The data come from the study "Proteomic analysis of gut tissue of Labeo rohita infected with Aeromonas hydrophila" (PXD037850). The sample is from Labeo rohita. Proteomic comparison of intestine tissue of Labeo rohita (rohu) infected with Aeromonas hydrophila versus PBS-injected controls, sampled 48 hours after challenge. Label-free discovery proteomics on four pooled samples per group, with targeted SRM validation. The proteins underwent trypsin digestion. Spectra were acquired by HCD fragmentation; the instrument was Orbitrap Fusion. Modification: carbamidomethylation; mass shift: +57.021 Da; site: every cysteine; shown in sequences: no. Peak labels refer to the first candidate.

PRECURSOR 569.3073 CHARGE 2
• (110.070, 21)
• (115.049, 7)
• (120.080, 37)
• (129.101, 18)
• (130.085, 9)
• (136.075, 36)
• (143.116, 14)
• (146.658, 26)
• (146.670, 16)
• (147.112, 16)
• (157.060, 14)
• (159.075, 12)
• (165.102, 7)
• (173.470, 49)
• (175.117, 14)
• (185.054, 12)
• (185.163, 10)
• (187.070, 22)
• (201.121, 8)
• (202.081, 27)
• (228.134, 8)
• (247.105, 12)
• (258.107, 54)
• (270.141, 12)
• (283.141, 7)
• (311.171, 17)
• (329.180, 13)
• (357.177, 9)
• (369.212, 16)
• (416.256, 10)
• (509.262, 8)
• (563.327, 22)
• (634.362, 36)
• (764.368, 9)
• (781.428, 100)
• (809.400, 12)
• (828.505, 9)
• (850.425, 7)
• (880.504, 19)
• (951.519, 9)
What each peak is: y1 175.117, y3 416.256, y4 563.327, y5 634.362, y6 781.428, y7 880.504, b2 187.070, b3 258.107, b4 357.177, a2 159.075, a4 329.180, F immonium 120.080
Interpretation: ADAVFAFQLR
P(correct): 0.99
PTMs: none
Formula: C53H80N14O14
Matched intensity: 46%
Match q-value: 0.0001
Neutral mass: 1136.600 Da
Order not fixed by the main ion series: A1-D2, Q8-L9